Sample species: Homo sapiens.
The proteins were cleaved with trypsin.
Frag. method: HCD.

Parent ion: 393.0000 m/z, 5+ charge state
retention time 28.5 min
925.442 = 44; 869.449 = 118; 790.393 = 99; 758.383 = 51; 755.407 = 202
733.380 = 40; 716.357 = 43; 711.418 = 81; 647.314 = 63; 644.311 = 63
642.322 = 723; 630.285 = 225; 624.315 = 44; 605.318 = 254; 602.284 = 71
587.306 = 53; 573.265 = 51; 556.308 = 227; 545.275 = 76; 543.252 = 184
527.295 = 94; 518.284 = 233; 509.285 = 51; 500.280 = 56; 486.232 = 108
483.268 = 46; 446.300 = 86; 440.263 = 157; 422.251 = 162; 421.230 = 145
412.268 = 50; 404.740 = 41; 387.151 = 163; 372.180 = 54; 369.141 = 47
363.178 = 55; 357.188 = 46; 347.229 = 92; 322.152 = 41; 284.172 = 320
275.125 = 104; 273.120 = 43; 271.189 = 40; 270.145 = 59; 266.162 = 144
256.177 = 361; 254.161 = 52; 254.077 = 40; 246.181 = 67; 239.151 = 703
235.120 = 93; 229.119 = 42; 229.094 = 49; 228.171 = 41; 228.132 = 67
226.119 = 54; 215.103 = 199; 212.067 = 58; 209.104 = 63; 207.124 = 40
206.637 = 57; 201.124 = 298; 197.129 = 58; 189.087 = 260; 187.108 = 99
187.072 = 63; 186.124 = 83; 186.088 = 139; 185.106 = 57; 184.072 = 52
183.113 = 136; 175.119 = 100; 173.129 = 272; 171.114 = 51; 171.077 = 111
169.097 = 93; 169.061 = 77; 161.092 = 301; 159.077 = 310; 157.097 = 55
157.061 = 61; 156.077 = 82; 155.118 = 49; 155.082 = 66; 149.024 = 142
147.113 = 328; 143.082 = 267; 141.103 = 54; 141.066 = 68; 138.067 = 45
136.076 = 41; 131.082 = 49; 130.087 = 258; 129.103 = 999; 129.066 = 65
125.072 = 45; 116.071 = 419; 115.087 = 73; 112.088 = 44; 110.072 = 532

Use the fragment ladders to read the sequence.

At charge 5+, a precursor m/z of 393.0000 gives a neutral mass of 1959.964 Da.

y ions, from the C-terminus, starting at water plus a proton (19.018):
y1 147.113: +128.095 = K
y2 284.172: +137.059 = H
y3 421.230: +137.058 = H
y4 518.284: +97.054 = P
y5 605.318: +87.034 = S
y6 733.380: +128.062 = Q
y7 790.393: +57.013 = G
Remaining mass between the last y ion and MH+: 1170.58 = an unread stretch

Here is the b series, read from the N-terminus and starting from a proton (1.007):
b2 256.177: +255.170 = perhaps R + V (order unknown)
b4 440.263: +184.086 = perhaps P + S (order unknown)
b5 527.295: +87.032 = S
b6 642.322: +115.027 = D
b7 755.407: +113.085 = L/I
b8 869.449: +114.042 = N

Given the precursor mass, the b ion at 869.449 and the y ion at 790.393 break bonds that are 302.14 apart: an unread stretch

That gives [255.170][184.086]SDLN[302.14]GQSPHHK; these steps do not settle the rest. Any L could be I.

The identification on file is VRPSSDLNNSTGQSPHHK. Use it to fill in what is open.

255.170 Da is VR, whose residues add up to 255.170.
184.086 Da is PS, whose residues add up to 184.085.
302.14 Da is NST, whose residues add up to 302.123.
Total: 1959.951 Da calculated, 1959.964 Da from the precursor.

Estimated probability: 0.99
Peak annotations: 110.072 = imm. H | 112.088 = imm. R-NH3 | 129.103 = y(1)-H2O+ | 130.087 = y(1)-NH3+ | 147.113 = y(1)+ | 239.151 = b(2)-NH3+ | 256.177 = b(2)+ | 266.162 = y(2)-H2O+ | 273.120 = int(GQS) | 284.172 = y(2)+ | 322.152 = int(SPH) | 372.180 = int(PHH) | 387.151 = int(PSSD) | 412.268 = a(4)+ | 421.230 = y(3)+ | 422.251 = b(4)-H2O+ | 440.263 = b(4)+ | 509.285 = b(5)-H2O+ | 518.284 = y(4)+ | 527.295 = b(5)+ | 587.306 = y(5)-H2O+ | 605.318 = y(5)+ | 624.315 = b(6)-H2O+ | 642.322 = b(6)+ | 733.380 = y(6)+ | 755.407 = b(7)+ | 790.393 = y(7)+ | 869.449 = b(8)+